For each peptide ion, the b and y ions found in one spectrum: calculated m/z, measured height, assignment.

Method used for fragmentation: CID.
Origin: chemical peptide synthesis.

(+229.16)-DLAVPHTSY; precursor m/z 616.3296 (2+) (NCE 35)
182.081 1 y1
345.197 3 b1
370.161 3 y3
431.753 30 b6 2+
458.281 3 b2
482.277 57 b7 2+
507.220 3 y4
525.793 40 b8 2+
529.318 24 b3
604.273 51 y5
628.387 100 b4
703.341 2 y6
725.440 5 b5
862.498 11 b6
887.462 2 y8
1050.578 4 b8

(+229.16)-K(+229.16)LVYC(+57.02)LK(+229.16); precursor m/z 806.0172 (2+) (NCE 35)
376.276 56 y1
481.826 3 b4 2+
489.360 29 y2
561.841 17 b5 2+
587.428 100 b1
618.383 11 b6 2+
649.390 60 y3
700.512 69 b2
799.581 42 b3
812.454 66 y4
911.522 53 y5
962.644 40 b4
1024.606 99 y6
1122.675 26 b5
1235.759 41 b6

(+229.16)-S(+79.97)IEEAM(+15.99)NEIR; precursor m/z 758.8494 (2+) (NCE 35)
288.203 4 y2
397.169 2 b1
531.289 3 y4
560.769 2 y9 2+
639.295 4 b3
678.324 100 y5
749.361 13 y6
768.338 3 b4
839.375 2 b5
878.404 4 y7
986.410 2 b6
1007.446 3 y8
1120.530 4 y9
1229.496 3 b8
1342.580 2 b9

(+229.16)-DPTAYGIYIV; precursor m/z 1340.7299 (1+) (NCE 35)
543.298 6 b3
614.335 15 b4
727.403 1 y6
777.398 26 b5
834.419 51 b6
947.504 71 b7
996.540 7 y9
1110.567 100 b8
1223.651 94 b9

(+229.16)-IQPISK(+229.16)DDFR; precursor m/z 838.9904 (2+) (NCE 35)
322.187 73 y2
343.254 14 b1
437.214 14 y3
471.313 25 b2
552.241 2 y4
555.311 6 y7 2+
563.373 1 b6 2+
568.366 1 b3
603.838 4 y8 2+
620.887 8 b7 2+
667.867 3 y9 2+
678.400 19 b8 2+
681.450 7 b4
751.935 7 b9 2+
768.482 3 b5
909.499 2 y5
996.531 10 y6
1109.615 3 y7
1125.740 3 b6
1206.668 39 y8
1240.767 34 b7
1334.727 9 y9
1355.793 100 b8
1502.862 5 b9

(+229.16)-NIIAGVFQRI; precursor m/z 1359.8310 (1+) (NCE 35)
416.262 1 y3
457.297 33 b2
563.330 2 y4
570.381 56 b3
641.418 53 b4
662.398 2 y5
698.440 74 b5
719.420 10 y6
790.457 9 y7
797.508 100 b6
903.541 11 y8
944.577 46 b7
1016.625 14 y9
1072.635 49 b8
1228.736 65 b9

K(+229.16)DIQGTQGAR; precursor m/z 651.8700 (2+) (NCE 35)
303.178 4 y3
359.186 2 y7 2+
386.232 1 b5 2+
415.728 2 y8 2+
431.236 4 y4
436.756 4 b6 2+
473.292 100 b2
529.296 12 b8 2+
532.284 6 y5
564.814 6 b9 2+
586.376 17 b3
589.305 11 y6
714.435 14 b4
717.364 8 y7
771.456 7 b5
830.448 90 y8
872.504 4 b6
945.475 2 y9
1000.562 12 b7
1057.584 3 b8
1128.621 18 b9

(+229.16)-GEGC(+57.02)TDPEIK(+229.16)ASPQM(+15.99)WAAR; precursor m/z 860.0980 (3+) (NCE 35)
752.419 21 y11 2+
773.403 14 b10 2+
808.921 21 b11 2+
816.940 7 y12 2+
849.361 100 b6
852.437 7 b12 2+
865.466 43 y13 2+
1075.456 7 b8

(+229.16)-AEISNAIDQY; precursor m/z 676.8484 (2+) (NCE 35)
301.207 1 b1
310.140 7 y2
425.167 26 y3
430.250 8 b2
538.251 39 y4
543.334 17 b3
609.288 5 y5
630.366 9 b4
723.331 4 y6
744.409 12 b5
810.363 8 y7
815.446 47 b6
923.447 4 y8
928.530 100 b7
1043.557 21 b8
1052.490 1 y9
1171.616 2 b9

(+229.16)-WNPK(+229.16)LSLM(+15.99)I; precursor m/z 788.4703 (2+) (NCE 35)
279.137 2 y2
416.250 18 b1
479.253 4 y4
492.805 14 b4 2+
530.292 28 b2
549.347 22 b5 2+
592.337 3 y5
592.863 45 b6 2+
627.345 2 b3
649.405 100 b7 2+
722.923 43 b8 2+
949.595 2 y6
984.603 6 b4
1046.648 25 y7
1097.687 13 b5
1160.691 15 y8
1184.719 4 b6
1297.803 3 b7

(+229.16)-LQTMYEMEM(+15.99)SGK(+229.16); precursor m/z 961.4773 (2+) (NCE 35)
343.254 31 b1
376.276 100 y1
433.297 31 y2
471.313 44 b2
520.329 38 y3
528.749 19 y7 2+
572.361 44 b3
667.365 25 y4
675.801 12 y9 2+
703.401 75 b4
796.407 38 y5
866.464 62 b5
927.448 44 y6
995.507 94 b6
1056.490 25 y7
1126.547 44 b7
1219.554 50 y8
1255.590 81 b8
1350.594 25 y9
1402.625 12 b9
1451.642 31 y10
1489.657 6 b10
1546.679 38 b11
1579.700 25 y11

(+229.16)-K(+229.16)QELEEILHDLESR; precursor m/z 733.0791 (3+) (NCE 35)
262.151 23 y2
294.218 3 b1 2+
358.247 8 b2 2+
378.685 4 y6 2+
391.194 4 y3
422.768 26 b3 2+
435.227 4 y7 2+
479.310 17 b4 2+
491.769 3 y8 2+
504.278 61 y4
543.832 38 b5 2+
556.291 12 y9 2+
587.428 5 b1
608.353 74 b6 2+
619.305 29 y5
620.812 18 y10 2+
664.895 65 b7 2+
677.354 15 y11 2+
715.487 91 b2
721.437 43 b8 2+
741.875 3 y12 2+
756.363 39 y6
789.966 14 b9 2+
805.905 3 y13 2+
844.529 9 b3
847.480 100 b10 2+
869.448 28 y7
904.022 11 b11 2+
957.613 3 b4
968.543 73 b12 2+
982.532 15 y8
1012.059 16 b13 2+
1086.656 5 b5
1111.574 9 y9
1215.698 6 b6
1240.617 6 y10
1328.783 8 b7
1353.701 7 y11
1441.867 10 b8
1482.743 1 y12